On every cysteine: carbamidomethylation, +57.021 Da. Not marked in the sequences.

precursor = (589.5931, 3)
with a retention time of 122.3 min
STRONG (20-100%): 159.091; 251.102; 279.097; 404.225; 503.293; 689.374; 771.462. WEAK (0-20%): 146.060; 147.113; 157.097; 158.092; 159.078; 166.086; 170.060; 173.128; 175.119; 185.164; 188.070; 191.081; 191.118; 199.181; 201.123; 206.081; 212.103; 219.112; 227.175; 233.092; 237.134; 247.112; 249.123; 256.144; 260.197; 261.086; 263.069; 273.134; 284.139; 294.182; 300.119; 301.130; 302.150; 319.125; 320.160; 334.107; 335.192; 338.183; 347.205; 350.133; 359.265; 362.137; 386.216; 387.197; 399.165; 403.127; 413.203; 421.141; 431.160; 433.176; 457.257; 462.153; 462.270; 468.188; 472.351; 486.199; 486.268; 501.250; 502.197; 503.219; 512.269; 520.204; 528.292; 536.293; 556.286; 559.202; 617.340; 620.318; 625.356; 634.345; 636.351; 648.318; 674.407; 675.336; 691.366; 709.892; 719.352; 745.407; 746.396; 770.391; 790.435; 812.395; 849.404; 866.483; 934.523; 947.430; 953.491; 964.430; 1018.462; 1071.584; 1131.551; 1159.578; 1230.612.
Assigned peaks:
175.119: y1 +R
347.205: y3 +TA
404.225: y4 +G
503.293: y5 +V
689.374: y6 +W
849.404: y7 +C
964.430: y8 +D
247.112: b2 +VM(ox)
362.137: b3 +D
433.176: b4 +A
520.204: b5 +S
158.092: y1-NH3
386.216: y4-H2O
387.197: y4-NH3
486.268: y5-NH3
502.197: b5-H2O
334.107: int(M(ox)DA)
399.165: int(PWD)
421.141: int(M(ox)DAS)
486.199: int(SPWD)
159.091: imm. W
Possible identities:
  VM(ox)DASPWDCWVGTAR (prob. 0.99)
Calculated mass: 1765.7552 Da
Intensity explained: 31%
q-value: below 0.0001
Taxon: Bdellovibrio bacteriovorus
Measured neutral mass: 1765.757 Da
Stretches of unproven order: V1-M2, P6-W7, T13-A14
Probable co-eluting peptide: DYAFTVHYPSDLVLK [z=3] - y1 147.113, y2 260.197, b2 279.097, b3 350.133, y3 359.265, y4 472.351, y6 674.407, y7 771.462, y8 934.523, y9 1071.584

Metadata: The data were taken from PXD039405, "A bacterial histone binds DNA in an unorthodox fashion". Recorded for this sample: organism: Bdellovibrio bacteriovorus; material: cells; extract: whole cell extract; method: Q Exactive, HCD, 120 min gradient. Peptides were generated by digestion with trypsin. Fragmented using HCD.